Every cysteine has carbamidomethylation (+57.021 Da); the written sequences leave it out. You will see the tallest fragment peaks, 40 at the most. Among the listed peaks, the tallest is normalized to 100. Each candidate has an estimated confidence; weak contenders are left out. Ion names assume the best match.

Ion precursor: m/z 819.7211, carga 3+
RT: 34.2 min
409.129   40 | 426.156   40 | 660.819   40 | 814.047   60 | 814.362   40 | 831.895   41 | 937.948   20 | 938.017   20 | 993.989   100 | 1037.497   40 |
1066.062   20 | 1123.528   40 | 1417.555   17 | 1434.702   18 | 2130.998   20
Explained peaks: y15++ = 993.989, parent-NH3+++ = 814.047, y12++ = 831.895, y16++ = 1037.497, y18++ = 1123.528, y17 = 2130.998, y10 = 1434.702
Putative peptide: NPDGSPNIIDDYREAYYWLR [very likely]
Modifications: none
Formula: C111H157N29O35
Calculated monoisotopic mass: 2456.1397 Da
Bonds covered: 6 of 19
Neutral mass: 2456.141 Da
Order not shown by the fragments: N1-P2, P6-I8, I9-D10, D11-R20

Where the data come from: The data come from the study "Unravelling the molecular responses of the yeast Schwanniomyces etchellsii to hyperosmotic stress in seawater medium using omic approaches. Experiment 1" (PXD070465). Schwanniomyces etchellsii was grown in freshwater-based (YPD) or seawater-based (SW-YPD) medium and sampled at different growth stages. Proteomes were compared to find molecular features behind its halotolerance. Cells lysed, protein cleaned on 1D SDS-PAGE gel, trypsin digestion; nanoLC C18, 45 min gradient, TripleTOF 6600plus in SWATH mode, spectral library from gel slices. Digestion: trypsin. Which instrument? TripleTOF 6600+.